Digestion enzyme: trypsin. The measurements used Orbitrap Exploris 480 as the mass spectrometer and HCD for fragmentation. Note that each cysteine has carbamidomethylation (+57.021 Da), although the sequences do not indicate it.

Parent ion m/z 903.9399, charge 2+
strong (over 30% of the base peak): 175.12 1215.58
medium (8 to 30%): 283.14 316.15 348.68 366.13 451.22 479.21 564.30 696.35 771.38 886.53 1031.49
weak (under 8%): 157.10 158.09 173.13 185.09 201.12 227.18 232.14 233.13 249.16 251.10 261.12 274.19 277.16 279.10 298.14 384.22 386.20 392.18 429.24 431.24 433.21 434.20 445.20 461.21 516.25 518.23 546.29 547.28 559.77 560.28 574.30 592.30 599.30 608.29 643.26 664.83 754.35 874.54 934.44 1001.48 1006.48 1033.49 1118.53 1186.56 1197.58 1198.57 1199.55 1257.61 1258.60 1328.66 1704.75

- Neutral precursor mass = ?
  First m/z − 1.00728, then × 2: 1805.865 Da.

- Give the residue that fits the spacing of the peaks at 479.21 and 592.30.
  Measured gap 113.09 versus residue mass 113.08: a match to leucine or isoleucine (L/I).

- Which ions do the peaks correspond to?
  175.12  y(1)
431.24  y(4)
560.28  y(5)
771.38  y(7)
934.44  y(8)
1031.49  y(9)
516.25  y(9)^2+
1118.53  y(10)
559.77  y(10)^2+
1215.58  y(11)
608.29  y(11)^2+
1328.66  y(12)
664.83  y(12)^2+
201.12  b(2)
316.15  b(3)
479.21  b(4)
592.30  b(5)
158.09  y(1)-NH3
754.35  y(7)-NH3
1197.58  y(11)-H2O
298.14  b(3)-H2O
461.21  b(4)-H2O
173.13  a(2)
451.22  a(4)
564.30  a(5)
157.10  int. PS-CO
185.09  int. PS
233.13  int. PY-CO
249.16  int. YL-CO
251.10  int. DY-CO
261.12  int. PY
277.16  int. YL
279.10  int. DY
366.13  int. SDY
392.18  int. DYL

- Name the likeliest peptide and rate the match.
  LSDYLPSPYPNENAAR, probability 99%

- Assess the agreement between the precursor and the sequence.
  The calculated m/z comes out at 903.9365, for an error of +3.8 ppm.